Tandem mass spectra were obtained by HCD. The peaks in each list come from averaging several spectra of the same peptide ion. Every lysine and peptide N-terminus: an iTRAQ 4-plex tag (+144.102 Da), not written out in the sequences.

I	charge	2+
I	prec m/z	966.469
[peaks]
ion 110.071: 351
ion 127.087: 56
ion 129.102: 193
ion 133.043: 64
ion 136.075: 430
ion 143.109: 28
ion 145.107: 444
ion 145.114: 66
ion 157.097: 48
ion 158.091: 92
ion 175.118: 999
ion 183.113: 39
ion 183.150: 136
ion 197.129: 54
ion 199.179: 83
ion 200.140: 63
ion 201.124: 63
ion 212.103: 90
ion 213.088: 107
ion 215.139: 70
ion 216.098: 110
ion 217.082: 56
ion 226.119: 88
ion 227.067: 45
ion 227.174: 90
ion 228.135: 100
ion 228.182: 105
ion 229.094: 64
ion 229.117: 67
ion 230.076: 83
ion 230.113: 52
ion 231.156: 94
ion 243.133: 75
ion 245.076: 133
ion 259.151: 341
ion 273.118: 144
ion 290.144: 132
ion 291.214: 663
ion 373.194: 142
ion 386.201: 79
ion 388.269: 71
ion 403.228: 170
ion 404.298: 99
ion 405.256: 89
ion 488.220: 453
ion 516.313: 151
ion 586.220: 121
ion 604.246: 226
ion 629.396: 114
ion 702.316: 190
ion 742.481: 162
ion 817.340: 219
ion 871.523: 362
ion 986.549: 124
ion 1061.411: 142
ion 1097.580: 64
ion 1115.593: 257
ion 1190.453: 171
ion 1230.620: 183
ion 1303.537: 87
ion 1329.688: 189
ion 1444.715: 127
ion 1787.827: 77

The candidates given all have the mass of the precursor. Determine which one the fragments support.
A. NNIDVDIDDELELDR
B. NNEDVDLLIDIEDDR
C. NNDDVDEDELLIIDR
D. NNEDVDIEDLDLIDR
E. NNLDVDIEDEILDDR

C fits best.

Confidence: 99%
Peak identities: 175.118 is y(1), 290.144 is y(2), 403.228 is y(3), 516.313 is y(4), 629.396 is y(5), 742.481 is y(6), 871.523 is y(7), 986.549 is y(8), 1115.593 is y(9), 1230.620 is y(10), 1329.688 is y(11), 1444.715 is y(12), 259.151 is b(1), 373.194 is b(2), 488.220 is b(3), 702.316 is b(5), 817.340 is b(6), 1061.411 is b(8), 1190.453 is b(9), 1303.537 is b(10), 158.091 is y(1)-NH3, 273.118 is y(2)-NH3, 386.201 is y(3)-NH3, 1097.580 is y(9)-H2O, 586.220 is b(4)-NH3, 231.156 is a(1), 199.179 is internal LL-CO, 201.124 is internal ID-CO, 215.139 is internal EL-CO, 217.082 is internal DE-CO, 227.067 is internal DE-H2O, 227.174 is internal LL, 229.117 is internal ID, 230.076 is internal ND, 243.133 is internal EL, 245.076 is internal DE, 145.107 is cleaved tag